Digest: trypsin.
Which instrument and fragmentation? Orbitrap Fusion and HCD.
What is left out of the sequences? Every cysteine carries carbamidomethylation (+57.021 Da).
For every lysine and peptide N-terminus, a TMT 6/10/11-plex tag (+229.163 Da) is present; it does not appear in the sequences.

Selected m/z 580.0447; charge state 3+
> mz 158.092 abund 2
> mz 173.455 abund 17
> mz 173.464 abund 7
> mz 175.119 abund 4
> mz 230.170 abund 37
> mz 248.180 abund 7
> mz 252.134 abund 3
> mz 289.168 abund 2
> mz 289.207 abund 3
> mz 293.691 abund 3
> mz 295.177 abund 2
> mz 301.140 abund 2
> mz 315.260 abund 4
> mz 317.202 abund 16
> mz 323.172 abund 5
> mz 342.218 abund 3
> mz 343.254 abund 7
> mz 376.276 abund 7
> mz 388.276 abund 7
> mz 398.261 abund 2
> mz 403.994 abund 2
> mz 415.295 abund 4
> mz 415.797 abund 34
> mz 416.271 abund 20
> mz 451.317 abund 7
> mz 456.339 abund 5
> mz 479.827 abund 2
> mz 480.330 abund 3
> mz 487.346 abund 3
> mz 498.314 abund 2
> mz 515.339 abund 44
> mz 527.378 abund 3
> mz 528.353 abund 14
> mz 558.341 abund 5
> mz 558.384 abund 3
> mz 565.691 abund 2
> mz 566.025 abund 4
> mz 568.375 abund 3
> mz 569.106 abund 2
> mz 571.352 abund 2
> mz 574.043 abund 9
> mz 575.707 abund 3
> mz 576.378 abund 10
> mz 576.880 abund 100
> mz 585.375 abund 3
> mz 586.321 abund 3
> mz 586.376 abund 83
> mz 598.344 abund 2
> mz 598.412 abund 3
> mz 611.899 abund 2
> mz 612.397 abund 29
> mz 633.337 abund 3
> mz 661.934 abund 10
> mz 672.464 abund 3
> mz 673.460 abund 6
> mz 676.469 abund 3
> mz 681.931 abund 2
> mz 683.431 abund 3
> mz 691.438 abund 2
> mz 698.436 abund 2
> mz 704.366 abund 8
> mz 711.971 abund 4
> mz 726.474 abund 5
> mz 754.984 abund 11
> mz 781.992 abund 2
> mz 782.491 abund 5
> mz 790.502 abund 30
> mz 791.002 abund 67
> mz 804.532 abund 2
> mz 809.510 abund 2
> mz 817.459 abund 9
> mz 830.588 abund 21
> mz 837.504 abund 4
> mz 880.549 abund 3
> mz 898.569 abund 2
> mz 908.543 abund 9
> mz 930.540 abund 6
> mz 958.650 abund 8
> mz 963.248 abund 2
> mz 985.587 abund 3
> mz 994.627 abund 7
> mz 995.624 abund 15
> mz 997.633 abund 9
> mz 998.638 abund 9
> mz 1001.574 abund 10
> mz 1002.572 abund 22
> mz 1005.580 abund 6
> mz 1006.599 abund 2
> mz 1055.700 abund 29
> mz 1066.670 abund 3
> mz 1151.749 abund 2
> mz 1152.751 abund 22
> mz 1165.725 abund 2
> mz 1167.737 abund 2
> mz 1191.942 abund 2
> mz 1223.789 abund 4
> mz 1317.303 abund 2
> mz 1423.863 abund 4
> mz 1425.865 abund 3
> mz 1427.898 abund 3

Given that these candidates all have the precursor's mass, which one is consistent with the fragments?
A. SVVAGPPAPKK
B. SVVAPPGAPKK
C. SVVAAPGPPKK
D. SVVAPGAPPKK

The answer is B. Matched b and y ions stand at 17 for A, 21 for B, 15 for C and 18 for D.

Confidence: near certain, 99%
Matched peaks: y1 (376.28), y3 (830.59), y3(2+) (415.80), y4(2+) (451.32), y5 (958.65), y5(2+) (479.83), y6 (1055.70), y6(2+) (528.35), y7 (1152.75), y7(2+) (576.88), y8 (1223.79), y8(2+) (612.40), y9(2+) (661.93), b1 (317.20), b2 (416.27), b3 (515.34), b4 (586.38), b5 (683.43), b7 (837.50), b8 (908.54), b10(2+) (681.93), b2-H2O (398.26), a1 (289.21), a2 (388.28), a3 (487.35), a4 (558.38), a7 (809.51), a8 (880.55), parent-H2O(3+) (574.04), internal PPG (252.13), internal APPG (323.17), tag ion (230.17), y5(2+) M+1 (480.33)
Likely co-fragmented peptide: LIAAQTGTR (2+), giving y1 (175.12), b2 (456.34), b3 (527.38), b4 (598.41), y7 (704.37), b5 (726.47), b8 (985.59)